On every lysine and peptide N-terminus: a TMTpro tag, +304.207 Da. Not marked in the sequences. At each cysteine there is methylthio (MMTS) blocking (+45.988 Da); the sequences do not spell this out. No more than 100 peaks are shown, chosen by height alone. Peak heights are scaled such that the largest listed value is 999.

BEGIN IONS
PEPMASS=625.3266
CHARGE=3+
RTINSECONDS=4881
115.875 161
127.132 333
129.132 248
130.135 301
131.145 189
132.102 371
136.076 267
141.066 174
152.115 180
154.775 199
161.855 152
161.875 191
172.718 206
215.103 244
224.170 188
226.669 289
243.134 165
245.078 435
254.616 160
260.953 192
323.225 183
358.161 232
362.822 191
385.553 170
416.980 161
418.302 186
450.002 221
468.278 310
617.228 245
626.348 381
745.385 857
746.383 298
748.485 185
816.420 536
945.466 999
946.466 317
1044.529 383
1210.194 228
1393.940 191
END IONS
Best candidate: YYGGAEVVDEIELL (fairly confident)
Intensity explained: 48%
Bonds covered: 5 of 13
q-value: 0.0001
Precursor neutral mass: 1872.958 Da
Order not fixed by the main ion series: Y2-G4, V8-L14
Peak identities: 468.278: b1; 745.385: b4; 816.420: b5; 945.466: b6; 1044.529: b7; 358.161: internal DEI; 136.076: immonium Y; 127.132: reporter; 129.132: reporter; 130.135: reporter; 131.145: reporter; 746.383: b4 isotope; 946.466: b6 isotope

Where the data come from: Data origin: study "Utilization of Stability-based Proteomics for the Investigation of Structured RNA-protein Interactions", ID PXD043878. The sample originates from Homo sapiens. Conditions of this sample: strain: LNCaP; material: nuclear lysate. Digestion of the proteins employed trypsin. The instrument was Orbitrap Exploris 480, and the fragmentation method was HCD.